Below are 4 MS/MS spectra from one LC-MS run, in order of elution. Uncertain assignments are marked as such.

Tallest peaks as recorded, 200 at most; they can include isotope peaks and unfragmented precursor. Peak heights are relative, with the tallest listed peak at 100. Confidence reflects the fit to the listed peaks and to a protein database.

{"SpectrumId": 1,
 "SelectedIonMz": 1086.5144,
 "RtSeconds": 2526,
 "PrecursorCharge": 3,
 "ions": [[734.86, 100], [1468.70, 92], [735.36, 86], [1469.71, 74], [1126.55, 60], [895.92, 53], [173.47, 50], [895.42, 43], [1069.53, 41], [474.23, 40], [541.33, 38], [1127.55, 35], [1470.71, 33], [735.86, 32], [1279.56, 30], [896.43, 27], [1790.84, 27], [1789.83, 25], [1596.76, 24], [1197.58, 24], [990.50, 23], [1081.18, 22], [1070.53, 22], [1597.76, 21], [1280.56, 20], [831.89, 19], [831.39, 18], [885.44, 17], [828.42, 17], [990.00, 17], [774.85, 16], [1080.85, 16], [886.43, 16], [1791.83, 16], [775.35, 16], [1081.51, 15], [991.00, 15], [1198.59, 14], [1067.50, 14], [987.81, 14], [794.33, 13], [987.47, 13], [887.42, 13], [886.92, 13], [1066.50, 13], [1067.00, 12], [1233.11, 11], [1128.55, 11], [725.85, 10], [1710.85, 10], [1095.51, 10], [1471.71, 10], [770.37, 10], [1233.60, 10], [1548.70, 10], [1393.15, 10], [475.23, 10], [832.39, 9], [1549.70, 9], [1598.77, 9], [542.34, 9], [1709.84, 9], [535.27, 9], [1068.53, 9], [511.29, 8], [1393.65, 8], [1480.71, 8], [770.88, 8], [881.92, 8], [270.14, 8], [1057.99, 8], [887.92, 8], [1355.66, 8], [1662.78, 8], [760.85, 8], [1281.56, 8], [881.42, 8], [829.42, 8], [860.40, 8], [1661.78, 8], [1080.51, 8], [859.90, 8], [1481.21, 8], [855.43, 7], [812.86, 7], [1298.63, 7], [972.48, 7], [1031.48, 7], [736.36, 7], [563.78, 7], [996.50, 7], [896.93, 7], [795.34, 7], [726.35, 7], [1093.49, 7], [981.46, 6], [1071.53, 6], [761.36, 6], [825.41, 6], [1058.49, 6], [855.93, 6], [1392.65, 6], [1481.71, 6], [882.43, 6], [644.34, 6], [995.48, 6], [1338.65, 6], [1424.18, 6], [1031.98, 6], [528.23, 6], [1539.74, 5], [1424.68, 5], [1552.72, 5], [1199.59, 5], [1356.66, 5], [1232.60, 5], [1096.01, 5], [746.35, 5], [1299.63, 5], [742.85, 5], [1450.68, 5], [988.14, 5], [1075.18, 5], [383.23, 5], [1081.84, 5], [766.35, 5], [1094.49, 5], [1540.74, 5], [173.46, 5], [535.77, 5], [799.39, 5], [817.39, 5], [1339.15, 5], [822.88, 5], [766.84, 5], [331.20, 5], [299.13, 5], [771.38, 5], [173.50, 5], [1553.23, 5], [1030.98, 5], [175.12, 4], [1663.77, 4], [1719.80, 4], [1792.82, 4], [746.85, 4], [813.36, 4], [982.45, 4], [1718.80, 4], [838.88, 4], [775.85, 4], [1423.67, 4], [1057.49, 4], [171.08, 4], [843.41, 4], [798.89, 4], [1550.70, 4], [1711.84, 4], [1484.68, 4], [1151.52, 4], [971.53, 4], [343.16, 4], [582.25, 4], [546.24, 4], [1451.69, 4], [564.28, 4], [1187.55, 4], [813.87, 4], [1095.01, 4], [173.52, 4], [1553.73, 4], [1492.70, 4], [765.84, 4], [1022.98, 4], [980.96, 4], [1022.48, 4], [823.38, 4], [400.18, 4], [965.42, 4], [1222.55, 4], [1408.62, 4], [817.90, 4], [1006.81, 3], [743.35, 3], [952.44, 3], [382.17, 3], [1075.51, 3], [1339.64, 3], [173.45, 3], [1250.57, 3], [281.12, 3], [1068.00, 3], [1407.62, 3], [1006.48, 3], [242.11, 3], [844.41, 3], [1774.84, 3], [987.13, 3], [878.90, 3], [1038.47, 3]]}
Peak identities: 175.12 [y1 +R], 474.23 [y4 +P[Oxidation]GE], 644.34 [y6 +GL], 828.42 [y8 +PS], 885.44 [y9 +G], 972.48 [y10 +S], 1069.53 [y11 +P], 535.27 [y11++], 1126.55 [y12 +G], 563.78 [y12++], 1197.58 [y13 +A], 1298.63 [y14 +T], 1355.66 [y15 +G], 1468.70 [y16 +P[Oxidation]], 734.86 [y16++], 1539.74 [y17 +A], 770.37 [y17++], 1596.76 [y18 +G], 798.89 [y18++], 1709.84 [y19 +L], 855.43 [y19++], 990.00 [y22++ +P[Oxidation]GV], 1232.60 [y27++], 1338.65 [y29++ +PD], 1423.67 [y31++ +P[Oxidation]G], 1067.50 [y35+++], 242.11 [b3 +GPS], 299.13 [b4 +G], 582.25 [b7 +P[Oxidation]P[Oxidation]G], 794.33 [b9 +PD], 1093.49 [b12 +GNK], 1279.56 [b14 +GE], 1548.70 [b17 +P[Oxidation]GV], 774.85 [b17++], 1661.78 [b18 +L], 831.39 [b18++], 1718.80 [b19 +G], 859.90 [b19++], 1789.83 [b20 +A], 895.42 [b20++], 1030.98 [b23++ +P[Oxidation]GT], 1066.50 [b24++ +A], 1095.01 [b25++ +G], 1392.65 [b32++], 1450.68 [y16-H2O], 725.85 [y16-H2O++], 281.12 [b4-H2O], 765.84 [b17-H2O++], 766.35 [b17-NH3++], 822.88 [b18-NH3++], 886.92 [b20-NH3++], 1022.48 [b23-NH3++], 1057.49 [b24-H2O++], 1057.99 [b24-NH3++], 1080.51 [precursor-H2O+++], 171.08 [internal GP[Oxidation]], 270.14 [internal P[Oxidation]GV], 343.16 [internal AP[Oxidation]GT], 383.23 [internal P[Oxidation]GVL], 400.18 [internal P[Oxidation]GTAG], 511.29 [internal P[Oxidation]GVLGA], 475.23 [y4 isotope], 535.77 [y11++ isotope], 564.28 [y12++ isotope], 726.35 [y16-H2O++ isotope], 735.36 [y16++ isotope], 735.86 [y16++ 2nd isotope], 736.36 [y16++ 3rd isotope], 766.84 [b17-NH3++ isotope], 770.88 [y17++ isotope], 771.38 [y17++ 2nd isotope], 775.35 [b17++ isotope], 775.85 [b17++ 2nd isotope], 795.34 [b9 isotope], 799.39 [y18++ isotope], 823.38 [b18-NH3++ isotope], 829.42 [y8 isotope], 831.89 [b18++ isotope], 832.39 [b18++ 2nd isotope], 855.93 [y19++ isotope], 860.40 [b19++ isotope], 887.42 [b20-NH3++ isotope], 887.92 [b20-NH3++ 2nd isotope], 895.92 [b20++ isotope], 896.43 [b20++ 2nd isotope], 896.93 [b20++ 3rd isotope], 990.50 [y22++ isotope], 991.00 [y22++ 2nd isotope], 1022.98 [b23-NH3++ isotope], 1031.48 [b23++ isotope], 1031.98 [b23++ 2nd isotope], 1058.49 [b24-NH3++ isotope], 1067.00 [b24++ isotope], 1070.53 [y11 isotope], 1071.53 [y11 2nd isotope], 1080.85 [precursor-H2O+++ isotope], 1081.18 [precursor-H2O+++ 2nd isotope], 1081.51 [precursor-H2O+++ 3rd isotope], 1094.49 [b12 isotope], 1127.55 [y12 isotope], 1128.55 [y12 2nd isotope], 1198.59 [y13 isotope], 1199.59 [y13 2nd isotope], 1233.11 [y27++ isotope], 1233.60 [y27++ 2nd isotope], 1280.56 [b14 isotope], 1281.56 [b14 2nd isotope], 1299.63 [y14 isotope], 1339.15 [y29++ isotope], 1339.64 [y29++ 2nd isotope], 1356.66 [y15 isotope], 1393.15 [b32++ isotope], 1393.65 [b32++ 2nd isotope], 1424.18 [y31++ isotope], 1424.68 [y31++ 2nd isotope], 1451.69 [y16-H2O isotope], 1469.71 [y16 isotope], 1470.71 [y16 2nd isotope], 1471.71 [y16 3rd isotope], 1540.74 [y17 isotope], 1549.70 [b17 isotope], 1550.70 [b17 2nd isotope], 1597.76 [y18 isotope], 1598.77 [y18 2nd isotope], 1662.78 [b18 isotope], 1663.77 [b18 2nd isotope], 1710.85 [y19 isotope], 1711.84 [y19 2nd isotope], 1719.80 [b19 isotope], 1790.84 [b20 isotope], 1791.83 [b20 2nd isotope], 1792.82 [b20 3rd isotope]
Call: GPSGP[Oxidation]P[Oxidation]GPDGNKGEP[Oxidation]GVLGAP[Oxidation]GTAGPSGPSGLP[Oxidation]GER [low, 50%]; or GP[Oxidation]SGPP[Oxidation]GPDGNKGEP[Oxidation]GVLGAP[Oxidation]GTAGPSGPSGLP[Oxidation]GER [very low, 25%]
The doubt is over which residue is modified.
Measured neutral mass: 3256.521 Da

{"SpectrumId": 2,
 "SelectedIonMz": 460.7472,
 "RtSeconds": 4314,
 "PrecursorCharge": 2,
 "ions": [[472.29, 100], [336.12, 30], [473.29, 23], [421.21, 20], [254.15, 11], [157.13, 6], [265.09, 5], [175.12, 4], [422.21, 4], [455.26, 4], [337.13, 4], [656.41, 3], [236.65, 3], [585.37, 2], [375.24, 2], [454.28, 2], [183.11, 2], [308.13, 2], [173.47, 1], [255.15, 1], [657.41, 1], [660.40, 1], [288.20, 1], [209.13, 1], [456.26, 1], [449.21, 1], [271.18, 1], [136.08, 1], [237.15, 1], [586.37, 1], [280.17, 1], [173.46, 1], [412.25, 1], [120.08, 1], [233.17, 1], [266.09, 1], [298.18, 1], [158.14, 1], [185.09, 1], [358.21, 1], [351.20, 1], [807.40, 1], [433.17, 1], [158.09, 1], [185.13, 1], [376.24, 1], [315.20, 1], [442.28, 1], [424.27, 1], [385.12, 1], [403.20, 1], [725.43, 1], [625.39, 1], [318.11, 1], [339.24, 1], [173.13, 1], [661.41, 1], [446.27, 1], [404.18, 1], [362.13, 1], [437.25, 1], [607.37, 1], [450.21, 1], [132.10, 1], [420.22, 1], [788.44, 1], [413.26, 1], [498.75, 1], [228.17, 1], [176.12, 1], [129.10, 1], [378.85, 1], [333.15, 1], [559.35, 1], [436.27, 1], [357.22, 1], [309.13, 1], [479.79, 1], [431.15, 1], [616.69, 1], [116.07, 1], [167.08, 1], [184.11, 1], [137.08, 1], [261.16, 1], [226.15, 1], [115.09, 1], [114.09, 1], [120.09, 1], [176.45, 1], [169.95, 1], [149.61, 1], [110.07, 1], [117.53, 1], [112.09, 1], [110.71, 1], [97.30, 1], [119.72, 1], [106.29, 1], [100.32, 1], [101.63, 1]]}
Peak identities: 175.12 [y1 +R], 288.20 [y2 +L], 375.24 [y3 +S], 472.29 [y4 +P], 236.65 [y4++], 585.37 [y5 +I], 656.41 [y6 +A], 807.40 [y7 +C[Trioxidation]], 265.09 [b2 +LC[Trioxidation]], 336.12 [b3 +A], 449.21 [b4 +I], 158.09 [y1-NH3], 271.18 [y2-NH3], 357.22 [y3-H2O], 358.21 [y3-NH3], 454.28 [y4-H2O], 455.26 [y4-NH3], 318.11 [b3-H2O], 308.13 [a3], 421.21 [a4], 157.13 [internal AI-CO], 167.08 [internal PS-H2O], 185.09 [internal PS], 185.13 [internal AI], 280.17 [internal IPS-H2O], 298.18 [internal IPS], 433.17 [internal C[Trioxidation]AIP], 112.09 [immonium R-NH3], 158.14 [internal AI-CO isotope], 176.12 [y1 isotope], 237.15 [y4++ isotope], 266.09 [b2 isotope], 309.13 [a3 isotope], 337.13 [b3 isotope], 376.24 [y3 isotope], 422.21 [a4 isotope], 450.21 [b4 isotope], 456.26 [y4-NH3 isotope], 473.29 [y4 isotope], 586.37 [y5 isotope], 657.41 [y6 isotope]
Call: LC[Trioxidation]AIPSLR [high, 90%]
Bond coverage: 7 of 7 | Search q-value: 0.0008 | Measured neutral mass: 919.480 Da

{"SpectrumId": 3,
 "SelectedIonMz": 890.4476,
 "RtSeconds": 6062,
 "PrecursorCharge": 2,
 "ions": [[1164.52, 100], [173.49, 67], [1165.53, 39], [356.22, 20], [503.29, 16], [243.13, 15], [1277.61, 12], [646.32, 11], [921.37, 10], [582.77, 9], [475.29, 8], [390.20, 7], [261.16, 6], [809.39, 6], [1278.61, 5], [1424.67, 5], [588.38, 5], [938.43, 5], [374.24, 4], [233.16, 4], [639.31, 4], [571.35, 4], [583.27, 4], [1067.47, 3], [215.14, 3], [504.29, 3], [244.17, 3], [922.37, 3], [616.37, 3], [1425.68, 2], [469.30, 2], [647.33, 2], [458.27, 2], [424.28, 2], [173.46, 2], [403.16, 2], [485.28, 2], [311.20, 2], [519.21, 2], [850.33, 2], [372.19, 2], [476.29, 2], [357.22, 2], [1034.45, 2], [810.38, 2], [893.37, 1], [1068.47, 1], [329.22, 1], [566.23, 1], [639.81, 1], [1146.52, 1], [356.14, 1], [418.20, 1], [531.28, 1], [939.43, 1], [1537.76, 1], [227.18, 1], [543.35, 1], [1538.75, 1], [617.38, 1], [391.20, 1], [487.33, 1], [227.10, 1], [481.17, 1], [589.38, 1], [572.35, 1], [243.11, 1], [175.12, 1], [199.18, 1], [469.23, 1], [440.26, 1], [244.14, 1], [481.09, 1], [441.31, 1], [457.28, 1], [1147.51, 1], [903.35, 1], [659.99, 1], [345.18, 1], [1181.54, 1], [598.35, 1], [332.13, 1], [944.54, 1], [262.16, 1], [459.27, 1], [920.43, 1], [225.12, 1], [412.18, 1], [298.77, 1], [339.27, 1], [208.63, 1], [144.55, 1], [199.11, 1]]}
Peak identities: 244.17 [y2 +PK], 646.32 [y6], 809.39 [y7 +Y], 938.43 [y8 +E], 1067.47 [y9 +E], 1164.52 [y10 +P], 582.77 [y10++], 1277.61 [y11 +L], 639.31 [y11++], 1424.67 [y12 +F], 1537.76 [y13 +L], 243.13 [b2 +LE], 356.22 [b3 +L], 503.29 [b4 +F], 616.37 [b5 +L], 1146.52 [y10-H2O], 225.12 [b2-H2O], 485.28 [b4-H2O], 215.14 [a2], 475.29 [a4], 588.38 [a5], 227.10 [internal PE], 233.16 [internal LF-CO], 261.16 [internal LF], 332.13 [internal P[Oxidation]M[Oxidation]A], 372.19 [internal ELF-H2O], 374.24 [internal LFL], 390.20 [internal ELF], 403.16 [internal P[Oxidation]M[Oxidation]AA], 469.23 [internal LPEE], 519.21 [internal PEEY], 244.14 [b2 isotope], 262.16 [internal LF isotope], 357.22 [b3 isotope], 391.20 [internal ELF isotope], 476.29 [a4 isotope], 504.29 [b4 isotope], 583.27 [y10++ isotope], 589.38 [a5 isotope], 617.38 [b5 isotope], 639.81 [y11++ isotope], 647.33 [y6 isotope], 810.38 [y7 isotope], 939.43 [y8 isotope], 1068.47 [y9 isotope], 1165.53 [y10 isotope], 1278.61 [y11 isotope], 1425.68 [y12 isotope], 1538.75 [y13 isotope]
Call: LELFLPEEYP[Oxidation]M[Oxidation]AAPK [moderate, 70%]
Measured neutral mass: 1778.881 Da

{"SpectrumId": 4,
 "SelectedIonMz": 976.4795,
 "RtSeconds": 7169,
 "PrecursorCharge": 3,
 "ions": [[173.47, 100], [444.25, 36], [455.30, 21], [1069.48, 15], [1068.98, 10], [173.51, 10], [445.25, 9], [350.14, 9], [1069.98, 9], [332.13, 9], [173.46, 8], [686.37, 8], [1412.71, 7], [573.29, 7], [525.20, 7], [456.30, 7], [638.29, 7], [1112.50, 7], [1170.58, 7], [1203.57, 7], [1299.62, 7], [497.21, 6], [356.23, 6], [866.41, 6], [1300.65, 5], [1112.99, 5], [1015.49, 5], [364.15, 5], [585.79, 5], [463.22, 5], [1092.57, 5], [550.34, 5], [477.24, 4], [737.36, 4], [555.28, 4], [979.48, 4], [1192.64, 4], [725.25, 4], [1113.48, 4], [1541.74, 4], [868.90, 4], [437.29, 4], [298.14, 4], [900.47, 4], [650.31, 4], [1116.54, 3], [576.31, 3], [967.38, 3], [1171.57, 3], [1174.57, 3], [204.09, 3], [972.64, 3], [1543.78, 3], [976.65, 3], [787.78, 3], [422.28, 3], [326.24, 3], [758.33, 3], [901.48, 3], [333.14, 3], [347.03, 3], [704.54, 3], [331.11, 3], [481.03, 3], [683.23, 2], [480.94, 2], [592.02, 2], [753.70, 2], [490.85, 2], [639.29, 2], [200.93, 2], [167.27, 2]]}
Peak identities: 444.25 [y4], 573.29 [y5 +E], 686.37 [y6 +L], 900.47 [y8 +DV], 1015.49 [y9 +D], 1116.54 [y10 +T], 1203.57 [y11 +S], 868.90 [y16++], 356.23 [b3 +INK], 455.30 [b4 +V], 866.41 [b7 +PC[Trioxidation]Y], 979.48 [b8 +L], 1092.57 [b9 +I], 555.28 [y5-H2O], 437.29 [b4-H2O], 298.14 [internal EPA], 326.24 [internal LIV], 525.20 [internal PC[Trioxidation]YL], 638.29 [internal PC[Trioxidation]YLI], 445.25 [y4 isotope], 456.30 [b4 isotope], 639.29 [internal PC[Trioxidation]YLI isotope], 901.48 [y8 isotope]
Call: INKVPC[Trioxidation]YLIVLTDGM[Oxidation]STDDVLEPAEK [high, 85%]
Bond coverage: 13 of 25 | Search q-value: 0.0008 | Measured neutral mass: 2926.417 Da

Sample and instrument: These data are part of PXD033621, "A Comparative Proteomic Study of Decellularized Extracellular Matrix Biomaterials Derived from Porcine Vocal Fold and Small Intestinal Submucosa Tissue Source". Material from Sus scrofa was analysed. The study compares the proteomes of decellularized extracellular matrix (dECM) biomaterials from two porcine tissue sources. Native vocal fold tissue, vocal fold dECM, and a commercial small intestinal submucosa dECM were each analysed in six runs. The sample: material: small intestinal submucosa; treatment: decellularized (commercial). Protein digestion was performed with trypsin. Recorded on Orbitrap Fusion.